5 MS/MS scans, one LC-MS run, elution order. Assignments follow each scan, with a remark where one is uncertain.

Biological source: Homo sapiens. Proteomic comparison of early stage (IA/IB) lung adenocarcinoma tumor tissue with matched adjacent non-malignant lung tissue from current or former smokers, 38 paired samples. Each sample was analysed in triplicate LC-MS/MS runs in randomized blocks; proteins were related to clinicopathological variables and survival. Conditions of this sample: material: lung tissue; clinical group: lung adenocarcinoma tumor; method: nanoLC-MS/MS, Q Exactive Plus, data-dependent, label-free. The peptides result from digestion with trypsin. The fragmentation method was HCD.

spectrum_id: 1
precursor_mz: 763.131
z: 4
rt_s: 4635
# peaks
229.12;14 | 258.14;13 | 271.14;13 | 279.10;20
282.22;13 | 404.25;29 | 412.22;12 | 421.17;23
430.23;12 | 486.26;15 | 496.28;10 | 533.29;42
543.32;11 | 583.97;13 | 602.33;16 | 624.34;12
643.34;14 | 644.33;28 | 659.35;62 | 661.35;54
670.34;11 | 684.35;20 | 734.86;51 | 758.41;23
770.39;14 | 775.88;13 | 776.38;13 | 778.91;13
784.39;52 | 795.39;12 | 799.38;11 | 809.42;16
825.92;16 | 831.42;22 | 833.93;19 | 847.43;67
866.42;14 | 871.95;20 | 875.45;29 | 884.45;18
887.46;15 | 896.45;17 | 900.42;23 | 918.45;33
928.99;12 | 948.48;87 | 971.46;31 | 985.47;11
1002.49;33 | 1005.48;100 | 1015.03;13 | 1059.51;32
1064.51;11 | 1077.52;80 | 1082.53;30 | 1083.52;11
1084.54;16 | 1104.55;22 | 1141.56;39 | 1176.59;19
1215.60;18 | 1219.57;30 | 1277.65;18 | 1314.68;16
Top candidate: (ac)-M(ox)LLADQGQSWKEEVVTVETWQEGSLK
Estimated confidence: probable
Ion assignments:
y8+ 948.48
y9+ 1077.52
y7+ 847.43
y6+ 661.35
y5+ 533.29
y9-H2O+ 1059.51
y4+ 404.25
y6-NH3+ 644.33
y10+ 1176.59
y11+ 1277.65
y21-H2O++ 1215.60
internal-KEEV 486.26
y6-H2O+ 643.34
y5-H2O++ 258.14

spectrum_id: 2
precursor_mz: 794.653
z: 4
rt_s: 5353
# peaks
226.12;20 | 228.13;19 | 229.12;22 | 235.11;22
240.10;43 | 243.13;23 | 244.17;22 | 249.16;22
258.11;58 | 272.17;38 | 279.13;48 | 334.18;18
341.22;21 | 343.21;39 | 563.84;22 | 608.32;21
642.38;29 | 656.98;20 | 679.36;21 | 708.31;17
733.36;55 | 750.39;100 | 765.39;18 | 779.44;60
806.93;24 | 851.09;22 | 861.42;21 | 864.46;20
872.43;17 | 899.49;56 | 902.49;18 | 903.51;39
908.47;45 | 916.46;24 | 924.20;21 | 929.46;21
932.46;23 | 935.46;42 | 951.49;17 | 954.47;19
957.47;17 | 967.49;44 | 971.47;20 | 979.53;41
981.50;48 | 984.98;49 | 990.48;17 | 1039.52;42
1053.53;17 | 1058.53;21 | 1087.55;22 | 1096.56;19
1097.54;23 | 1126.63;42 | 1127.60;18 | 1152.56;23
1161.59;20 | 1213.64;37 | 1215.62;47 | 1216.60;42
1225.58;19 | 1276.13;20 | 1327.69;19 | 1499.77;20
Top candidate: QKTGLDSPTGIDFSDITANSFTVHWIAPR as its M+1 isotope
Estimated confidence: probable
Ion assignments:
y13++ 750.39
y6+ 779.44
y17++ 981.50
b10-H2O+ 967.49
y9+ 1126.63
y8+ 979.53
y3+ 343.21
y2+ 272.17
y10+ 1213.64
y5+ 642.38
y14++ 806.93
y15++ 864.46
y13+ 1499.77
y11+ 1327.69

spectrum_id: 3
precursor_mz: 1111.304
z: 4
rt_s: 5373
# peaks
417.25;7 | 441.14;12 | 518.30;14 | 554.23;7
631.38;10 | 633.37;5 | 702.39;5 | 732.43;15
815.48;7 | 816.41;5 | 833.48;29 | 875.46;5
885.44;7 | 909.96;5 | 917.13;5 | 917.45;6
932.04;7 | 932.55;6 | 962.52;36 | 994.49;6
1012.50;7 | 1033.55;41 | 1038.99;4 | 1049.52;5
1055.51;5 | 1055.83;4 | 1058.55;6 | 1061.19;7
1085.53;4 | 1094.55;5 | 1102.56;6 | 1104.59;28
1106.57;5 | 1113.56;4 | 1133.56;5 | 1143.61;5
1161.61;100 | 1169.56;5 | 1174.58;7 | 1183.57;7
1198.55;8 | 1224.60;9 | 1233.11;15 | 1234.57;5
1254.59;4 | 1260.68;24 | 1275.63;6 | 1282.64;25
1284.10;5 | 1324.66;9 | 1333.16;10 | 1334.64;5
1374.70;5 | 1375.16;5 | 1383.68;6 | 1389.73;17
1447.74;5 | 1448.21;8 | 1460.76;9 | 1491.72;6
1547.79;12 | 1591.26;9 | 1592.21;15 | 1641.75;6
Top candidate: KNREELDKYWSQQIEESTTVVTTQSAEVGAAETTLTELR as its M+1 isotope
Estimated confidence: likely
Close rivals: KNREELDKYWSQQIEESTTVVTTQ(deam)SAEVGAAETTLTELR, unlikely
The extra dalton could be deamidation or an isotope peak.
Ion assignments under the best match:
y11+ 1161.61
y9+ 1033.55
y8+ 962.52
y7+ 833.48
y10+ 1104.59
b21++ 1282.64
y12+ 1260.68
y13+ 1389.73
b20++ 1233.11
y6+ 732.43
y4+ 518.30
y15+ 1547.79
b22++ 1333.16
y5+ 631.38
b27++ 1591.26
y14+ 1460.76
b22-NH3++ 1324.66
y33+++ 1224.60
b27+++ 1061.19
b7+ 885.44
b19++ 1183.57
y3+ 417.25
b23++ 1383.68
b25+++ 994.49
y11-H2O+ 1143.61
b23-NH3++ 1375.16
b14++ 909.96
b16++ 1038.99

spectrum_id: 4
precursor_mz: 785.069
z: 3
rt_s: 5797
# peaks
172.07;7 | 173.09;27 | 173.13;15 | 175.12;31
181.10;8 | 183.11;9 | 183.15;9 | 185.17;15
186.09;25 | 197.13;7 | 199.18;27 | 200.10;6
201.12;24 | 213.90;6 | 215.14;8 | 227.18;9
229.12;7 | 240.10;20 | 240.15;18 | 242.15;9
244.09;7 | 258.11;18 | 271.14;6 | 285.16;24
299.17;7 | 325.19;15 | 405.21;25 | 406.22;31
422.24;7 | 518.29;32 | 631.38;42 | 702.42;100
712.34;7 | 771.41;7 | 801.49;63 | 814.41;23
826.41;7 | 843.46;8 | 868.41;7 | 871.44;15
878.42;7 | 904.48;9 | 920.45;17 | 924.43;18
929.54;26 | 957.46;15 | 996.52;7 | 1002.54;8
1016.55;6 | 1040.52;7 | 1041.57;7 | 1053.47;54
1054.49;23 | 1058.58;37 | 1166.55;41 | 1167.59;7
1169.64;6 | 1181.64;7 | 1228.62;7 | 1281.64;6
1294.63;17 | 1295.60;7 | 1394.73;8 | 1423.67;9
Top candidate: NAVLEHMEELQEQVALLTER as its M+1 isotope
Estimated confidence: probable
Ion assignments:
y6+ 702.42
y7+ 801.49
b9+ 1053.47
y5+ 631.38
b10+ 1166.55
y9+ 1058.58
y4+ 518.29
y1+ 175.12
internal-LL-CO 199.18
y8+ 929.54
b2+ 186.09
y3+ 405.21
b3+ 285.16
internal-QE-H2O 240.10
internal-QE 258.11
b8+ 924.43
b11+ 1294.63
internal-LL 227.18
b12+ 1423.67
internal-LQ 242.15
internal-LT 215.14
internal-LT-H2O 197.13
b12++ 712.34
y9-NH3+ 1041.57
internal-QVA 299.17
y10-NH3+ 1169.64

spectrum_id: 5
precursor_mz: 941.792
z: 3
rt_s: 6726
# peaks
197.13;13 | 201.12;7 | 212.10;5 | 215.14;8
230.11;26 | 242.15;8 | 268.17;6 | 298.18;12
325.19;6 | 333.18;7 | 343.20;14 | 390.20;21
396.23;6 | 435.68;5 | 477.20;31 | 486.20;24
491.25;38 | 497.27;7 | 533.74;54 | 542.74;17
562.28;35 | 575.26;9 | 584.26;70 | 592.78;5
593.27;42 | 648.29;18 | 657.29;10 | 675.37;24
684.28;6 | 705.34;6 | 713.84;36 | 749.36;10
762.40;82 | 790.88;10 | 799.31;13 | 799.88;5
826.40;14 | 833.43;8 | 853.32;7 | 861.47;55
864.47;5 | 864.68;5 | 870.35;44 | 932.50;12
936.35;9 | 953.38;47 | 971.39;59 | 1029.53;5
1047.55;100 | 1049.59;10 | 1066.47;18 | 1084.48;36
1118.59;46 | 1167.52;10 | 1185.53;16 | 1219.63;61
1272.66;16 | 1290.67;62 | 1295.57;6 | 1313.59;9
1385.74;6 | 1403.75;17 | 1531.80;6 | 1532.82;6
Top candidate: (carb)-M(ox)QDLDEDATLTQLATAWVSLATGGEK
Estimated confidence: probable
Ion assignments:
y10+ 1047.55
y8+ 762.40
y13+ 1290.67
y12+ 1219.63
y9+ 861.47
y11+ 1118.59
y5+ 491.25
y6+ 562.28
internal-TQ 230.11
y7+ 675.37
y4+ 390.20
y14+ 1403.75
y13-H2O+ 1272.66
internal-LTQ 343.20
internal-TL-H2O 197.13
internal-TL 215.14
internal-QL 242.15
y3+ 333.18
internal-SL 201.12
y14-H2O+ 1385.74
y15+ M+1 1532.82
internal-LTQ-H2O 325.19
y15+ 1531.80
internal-TQ-H2O 212.10
y10-H2O+ 1029.53
y17-H2O++ 864.47